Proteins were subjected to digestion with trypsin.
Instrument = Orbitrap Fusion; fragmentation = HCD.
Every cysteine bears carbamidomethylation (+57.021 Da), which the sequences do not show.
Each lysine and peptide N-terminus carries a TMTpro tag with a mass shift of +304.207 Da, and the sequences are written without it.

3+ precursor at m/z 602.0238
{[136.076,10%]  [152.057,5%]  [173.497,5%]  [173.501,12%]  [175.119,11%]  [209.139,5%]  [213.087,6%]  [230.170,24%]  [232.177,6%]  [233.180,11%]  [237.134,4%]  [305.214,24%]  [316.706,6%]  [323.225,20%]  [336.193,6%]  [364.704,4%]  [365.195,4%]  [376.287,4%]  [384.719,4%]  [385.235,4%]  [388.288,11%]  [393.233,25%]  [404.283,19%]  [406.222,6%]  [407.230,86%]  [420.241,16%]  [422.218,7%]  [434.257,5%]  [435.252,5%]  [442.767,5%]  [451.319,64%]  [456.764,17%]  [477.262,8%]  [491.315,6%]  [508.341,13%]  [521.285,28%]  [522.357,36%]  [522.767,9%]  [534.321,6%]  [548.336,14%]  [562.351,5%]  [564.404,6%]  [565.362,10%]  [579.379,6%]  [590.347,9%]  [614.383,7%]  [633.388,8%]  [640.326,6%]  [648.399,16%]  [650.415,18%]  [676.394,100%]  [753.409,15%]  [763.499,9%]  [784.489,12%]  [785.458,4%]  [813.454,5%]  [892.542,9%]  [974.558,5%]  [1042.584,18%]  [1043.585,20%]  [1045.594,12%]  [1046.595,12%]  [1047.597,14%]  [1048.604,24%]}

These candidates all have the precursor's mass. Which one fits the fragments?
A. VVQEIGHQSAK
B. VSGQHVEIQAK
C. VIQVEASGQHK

(B)
Matched b and y ion counts: 4 for A, 13 for B and 2 for C.

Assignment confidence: 0.99
Matched peaks:
- 676.394: b4
- 407.230: b5²⁺
- 451.319: y1
- 522.357: y2
- 521.285: b7²⁺
- 305.214: cleaved tag
- 404.283: b1
- 650.415: y3
- 456.764: b6²⁺
- 648.399: a4
- 548.336: b3
- 892.542: y5
- 763.499: y4
- 633.388: y3-NH3
- 422.218: GQHV internal
- 491.315: b2
- 209.139: HV-CO internal
- 813.454: b5
- 376.287: a1
- 237.134: HV internal
- 785.458: a5
- 365.195: QHV internal